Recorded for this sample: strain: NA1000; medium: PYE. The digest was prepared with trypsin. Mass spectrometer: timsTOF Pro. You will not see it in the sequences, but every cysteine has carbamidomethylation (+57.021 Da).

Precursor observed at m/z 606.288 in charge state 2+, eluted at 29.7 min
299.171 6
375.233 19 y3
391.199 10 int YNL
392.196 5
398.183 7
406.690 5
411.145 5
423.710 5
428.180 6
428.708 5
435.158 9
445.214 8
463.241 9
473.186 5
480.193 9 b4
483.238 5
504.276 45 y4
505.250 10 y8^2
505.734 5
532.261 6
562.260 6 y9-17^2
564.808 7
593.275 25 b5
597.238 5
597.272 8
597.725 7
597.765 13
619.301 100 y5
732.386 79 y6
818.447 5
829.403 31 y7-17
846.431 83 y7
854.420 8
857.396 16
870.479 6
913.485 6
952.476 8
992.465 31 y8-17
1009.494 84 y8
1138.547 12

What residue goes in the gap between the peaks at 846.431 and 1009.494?
That is a gap of 163.063, so it matches tyrosine (Y) (residue mass 163.063).

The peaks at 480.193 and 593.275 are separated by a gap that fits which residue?
Measured gap 113.082 versus residue mass 113.084: a match to leucine or isoleucine (L/I).

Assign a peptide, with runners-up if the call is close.
AMYNLDESIR
Match confidence: near certain, 99%

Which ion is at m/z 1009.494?
What appears at m/z 1009.494 is y8, namely the last 8 residues (YNLDESIR), charge 1+.

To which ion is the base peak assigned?
The identity of the m/z 619.301 peak is y5: the last 5 residues (DESIR), charge 1+.